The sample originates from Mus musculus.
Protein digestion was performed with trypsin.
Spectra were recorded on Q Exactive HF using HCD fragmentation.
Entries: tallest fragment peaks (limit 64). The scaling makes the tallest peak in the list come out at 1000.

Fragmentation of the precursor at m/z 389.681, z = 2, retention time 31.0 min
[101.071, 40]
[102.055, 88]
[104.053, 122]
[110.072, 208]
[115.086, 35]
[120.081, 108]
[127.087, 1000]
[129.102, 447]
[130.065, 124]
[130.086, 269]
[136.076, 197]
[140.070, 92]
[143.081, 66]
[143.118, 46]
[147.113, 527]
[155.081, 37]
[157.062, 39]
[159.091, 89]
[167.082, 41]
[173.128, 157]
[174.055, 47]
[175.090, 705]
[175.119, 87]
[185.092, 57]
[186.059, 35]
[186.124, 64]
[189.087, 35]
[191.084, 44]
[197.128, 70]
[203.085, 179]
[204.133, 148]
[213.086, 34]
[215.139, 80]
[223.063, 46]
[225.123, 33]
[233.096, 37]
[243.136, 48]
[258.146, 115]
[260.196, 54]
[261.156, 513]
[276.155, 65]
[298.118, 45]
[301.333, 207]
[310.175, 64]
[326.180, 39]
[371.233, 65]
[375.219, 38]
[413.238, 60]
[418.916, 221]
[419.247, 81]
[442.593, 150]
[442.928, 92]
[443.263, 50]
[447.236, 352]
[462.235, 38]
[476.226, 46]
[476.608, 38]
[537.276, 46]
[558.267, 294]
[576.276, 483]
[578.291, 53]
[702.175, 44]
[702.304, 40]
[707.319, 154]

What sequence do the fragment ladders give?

Precursor m/z = 389.681, charge = 2+, neutral mass = 777.347 Da.

Series: y; read from: C-terminus; start: water plus a proton (19.018):
y1 147.113: +128.095 = K
y2 204.133: +57.020 = G
y3 261.156: +57.023 = G
y4 447.236: +186.080 = W
y5 576.276: +129.040 = E
y6 707.319: +131.043 = M
Intact peptide (MH+) less the final y ion: 71.04 = A

It matches AMEWGGK, which is 777.348 Da by calculation.

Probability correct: 99%
Peak assignments:
m/z 175.090: a2
m/z 147.113: y1
m/z 261.156: y3
m/z 576.276: y5
m/z 129.102: y1-H2O
m/z 447.236: y4
m/z 558.267: y5-H2O
m/z 130.086: y1-NH3
m/z 203.085: b2
m/z 707.319: y6
m/z 204.133: y2
m/z 104.053: imm M
m/z 159.091: imm W
m/z 102.055: imm E
m/z 186.124: y2-H2O